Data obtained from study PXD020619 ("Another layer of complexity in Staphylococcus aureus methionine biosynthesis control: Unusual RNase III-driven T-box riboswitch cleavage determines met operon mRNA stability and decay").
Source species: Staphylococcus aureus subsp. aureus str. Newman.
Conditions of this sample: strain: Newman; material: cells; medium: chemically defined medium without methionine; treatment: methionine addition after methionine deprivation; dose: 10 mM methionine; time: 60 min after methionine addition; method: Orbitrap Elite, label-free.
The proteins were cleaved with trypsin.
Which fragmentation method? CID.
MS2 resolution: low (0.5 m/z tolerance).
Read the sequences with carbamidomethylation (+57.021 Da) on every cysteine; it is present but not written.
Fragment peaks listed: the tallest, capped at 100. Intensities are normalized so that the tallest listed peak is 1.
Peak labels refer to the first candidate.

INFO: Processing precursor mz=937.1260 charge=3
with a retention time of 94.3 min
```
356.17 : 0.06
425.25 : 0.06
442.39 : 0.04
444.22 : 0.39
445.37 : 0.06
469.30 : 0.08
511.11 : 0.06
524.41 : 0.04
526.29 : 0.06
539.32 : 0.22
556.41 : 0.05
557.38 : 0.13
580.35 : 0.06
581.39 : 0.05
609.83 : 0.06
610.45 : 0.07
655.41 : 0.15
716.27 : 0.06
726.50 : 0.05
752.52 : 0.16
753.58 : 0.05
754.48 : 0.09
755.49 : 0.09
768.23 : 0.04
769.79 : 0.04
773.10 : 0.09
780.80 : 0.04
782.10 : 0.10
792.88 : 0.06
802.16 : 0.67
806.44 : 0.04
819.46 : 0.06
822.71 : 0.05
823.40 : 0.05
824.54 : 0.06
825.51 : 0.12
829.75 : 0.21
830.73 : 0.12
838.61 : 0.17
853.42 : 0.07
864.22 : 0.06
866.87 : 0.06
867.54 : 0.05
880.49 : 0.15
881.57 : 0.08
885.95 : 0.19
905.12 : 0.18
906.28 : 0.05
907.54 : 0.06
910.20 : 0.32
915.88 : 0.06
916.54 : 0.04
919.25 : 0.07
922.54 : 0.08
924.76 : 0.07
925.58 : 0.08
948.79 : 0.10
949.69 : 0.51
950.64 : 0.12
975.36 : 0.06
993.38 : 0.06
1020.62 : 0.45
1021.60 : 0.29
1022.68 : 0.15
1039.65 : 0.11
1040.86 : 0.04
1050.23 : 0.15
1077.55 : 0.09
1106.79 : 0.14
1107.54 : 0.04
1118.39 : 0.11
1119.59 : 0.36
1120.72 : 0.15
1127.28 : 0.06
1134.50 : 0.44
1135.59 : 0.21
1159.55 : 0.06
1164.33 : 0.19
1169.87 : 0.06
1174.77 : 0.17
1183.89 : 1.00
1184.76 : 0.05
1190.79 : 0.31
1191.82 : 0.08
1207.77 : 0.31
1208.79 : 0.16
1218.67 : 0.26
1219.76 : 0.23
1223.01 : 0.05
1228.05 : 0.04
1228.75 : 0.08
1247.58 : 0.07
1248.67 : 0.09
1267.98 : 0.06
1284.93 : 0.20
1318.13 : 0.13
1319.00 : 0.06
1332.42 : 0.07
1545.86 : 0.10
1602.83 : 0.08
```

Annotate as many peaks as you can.
mz,ion
444.22,y4
557.38,y5
819.46,y7
1077.55,y9
1134.50,y10
1247.58,y11
1602.83,y14
802.16,y14^2
885.95,y16^2
1050.23,y19^2
1106.79,y20^2
1164.33,y21^2
1228.05,y22^2
1284.93,y23^2
1039.65,b9
1207.77,b11
782.10,b14^2
838.61,b15^2
866.87,b16^2
1127.28,b20^2
1183.89,b21^2
655.41,y6-NH3
580.35,b5-H2O
907.54,b8-NH3
1119.59,b10-NH3
773.10,b14-H2O^2
1174.77,b21-H2O^2
539.32,y5-H2O or y9^2
445.37,y4 isotope
1120.72,b10-NH3 isotope
1135.59,y10 isotope
1208.79,b11 isotope

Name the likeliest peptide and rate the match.
QLLQDLGRDPAPEEIGEEM[Oxidation]DLPAEK
Posterior probability: 99%
Runners-up: none

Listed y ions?
y4, y5, y7, y9, y10, y11, y14, y16, y19, y20, y21, y22 and y23.

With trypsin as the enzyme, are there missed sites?
1 found, after R8.